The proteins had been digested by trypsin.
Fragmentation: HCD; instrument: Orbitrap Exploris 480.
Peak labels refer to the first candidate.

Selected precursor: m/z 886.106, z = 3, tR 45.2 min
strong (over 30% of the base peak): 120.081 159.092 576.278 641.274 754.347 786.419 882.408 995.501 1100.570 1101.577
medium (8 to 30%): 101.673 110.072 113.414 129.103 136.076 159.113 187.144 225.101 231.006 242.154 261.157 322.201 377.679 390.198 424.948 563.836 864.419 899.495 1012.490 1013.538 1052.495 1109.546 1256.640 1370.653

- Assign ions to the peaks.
  786.419 (y6), 882.408 (b8), 995.501 (b9), 576.278 (y4), 1101.577 (y9 isotope), 641.274 (b6), 120.081 (immonium F), 159.092 (immonium W), 1100.570 (y9), 754.347 (b7), 1109.546 (b11), 129.103 (y1-H2O), 1013.538 (y8), 899.495 (y7), 261.157 (y2), 390.198 (y3), 1052.495 (b10), 1370.653 (b13), 225.101 (b2), 110.072 (immonium H), 377.679 (b7++)

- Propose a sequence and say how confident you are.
    HSNSNTLQIGGFNWSNLPIWENK 99%

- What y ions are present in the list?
  y2, y3, y4, y6, y7, y8 and y9.

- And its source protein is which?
  Aspartyl protease (Celly_1920, F0RD42, Cellulophaga lytica), residues 97 to 119.